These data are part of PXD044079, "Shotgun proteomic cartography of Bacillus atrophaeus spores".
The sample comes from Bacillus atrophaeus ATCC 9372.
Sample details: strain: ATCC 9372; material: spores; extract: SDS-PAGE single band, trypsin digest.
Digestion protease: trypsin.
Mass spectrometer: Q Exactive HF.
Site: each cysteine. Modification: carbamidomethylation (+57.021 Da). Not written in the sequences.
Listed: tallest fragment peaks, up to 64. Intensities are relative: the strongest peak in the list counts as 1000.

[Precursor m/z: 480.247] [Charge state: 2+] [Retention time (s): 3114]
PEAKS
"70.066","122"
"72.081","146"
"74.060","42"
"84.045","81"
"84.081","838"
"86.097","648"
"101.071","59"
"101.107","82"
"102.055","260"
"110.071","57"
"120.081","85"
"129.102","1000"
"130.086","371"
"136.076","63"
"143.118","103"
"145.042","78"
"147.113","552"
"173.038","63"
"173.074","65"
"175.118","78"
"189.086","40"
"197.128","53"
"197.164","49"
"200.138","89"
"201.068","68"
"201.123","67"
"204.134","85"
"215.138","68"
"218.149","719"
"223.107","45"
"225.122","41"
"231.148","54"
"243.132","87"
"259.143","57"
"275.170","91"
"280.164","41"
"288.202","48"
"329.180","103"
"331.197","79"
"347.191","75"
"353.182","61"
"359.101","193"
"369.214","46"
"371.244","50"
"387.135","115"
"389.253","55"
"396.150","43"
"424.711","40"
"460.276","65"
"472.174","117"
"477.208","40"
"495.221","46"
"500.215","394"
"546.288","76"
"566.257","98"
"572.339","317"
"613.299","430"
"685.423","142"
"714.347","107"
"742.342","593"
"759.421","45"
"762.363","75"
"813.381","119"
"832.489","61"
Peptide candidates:
1. M[+15.9949]AD[-18.0106]AILEAK 30%
Precursor neutral mass: 958.479 Da
Marked peaks: y1-H2O at 129.102 | imm. K-NH3 at 84.081 | y2 at 218.149 | imm. L/I at 86.097 | b7 at 742.342 | y1 at 147.113 | b6 at 613.299 | b5 at 500.215 | y1-NH3 at 130.086 | imm. E at 102.055 | b8 at 813.381 | b4 at 387.135 | a7 at 714.347 | y3-H2O at 329.180 | y2-H2O at 200.138 | internal LE at 243.132 | imm. K at 101.107 | imm. E-H2O at 84.045 | y3 at 347.191 | internal LE-CO at 215.138 | b2-H2O at 201.068 | y2-NH3 at 201.123 | y4 at 460.276 | internal AD[-18.0106]AI at 353.182 | internal LE-H2O at 225.122